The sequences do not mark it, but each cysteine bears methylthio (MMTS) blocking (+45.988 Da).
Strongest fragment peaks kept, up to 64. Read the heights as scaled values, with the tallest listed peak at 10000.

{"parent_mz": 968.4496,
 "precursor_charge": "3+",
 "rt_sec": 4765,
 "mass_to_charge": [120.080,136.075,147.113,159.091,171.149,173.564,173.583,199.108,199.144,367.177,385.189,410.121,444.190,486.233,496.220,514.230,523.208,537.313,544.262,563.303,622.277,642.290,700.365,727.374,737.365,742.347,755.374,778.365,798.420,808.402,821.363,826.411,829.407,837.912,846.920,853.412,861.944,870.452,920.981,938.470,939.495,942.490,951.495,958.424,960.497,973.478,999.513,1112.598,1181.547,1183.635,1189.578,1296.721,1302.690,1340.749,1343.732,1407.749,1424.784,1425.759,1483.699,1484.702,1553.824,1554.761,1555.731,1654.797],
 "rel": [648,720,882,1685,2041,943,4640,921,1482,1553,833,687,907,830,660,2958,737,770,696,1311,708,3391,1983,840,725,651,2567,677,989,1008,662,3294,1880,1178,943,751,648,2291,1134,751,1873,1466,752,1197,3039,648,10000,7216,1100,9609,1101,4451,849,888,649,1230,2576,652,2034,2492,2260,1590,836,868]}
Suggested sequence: VVETDPSPYCIVAPDTVIHCEGEPIK, tentative
Peak identities: 147.113 [y1], 821.363 [y7], 958.424 [y8], 1483.699 [y13], 742.347 [y13++], 199.144 [b2], 544.262 [b5], 171.149 [a2], 136.075 [Imm-Y], 1484.702 [y13 isotope]

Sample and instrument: The origin of the sample is Mus musculus. The sample: material: lacrimal gland; strain: NOR/LtJ (NOD-derived); health: Sjögren's disease model (dry eye); time: 38 weeks of age; extract: urea lysate, S-Trap tryptic digest. Digest: trypsin. The instrument in this experiment was Orbitrap Fusion ETD; ions were fragmented by HCD.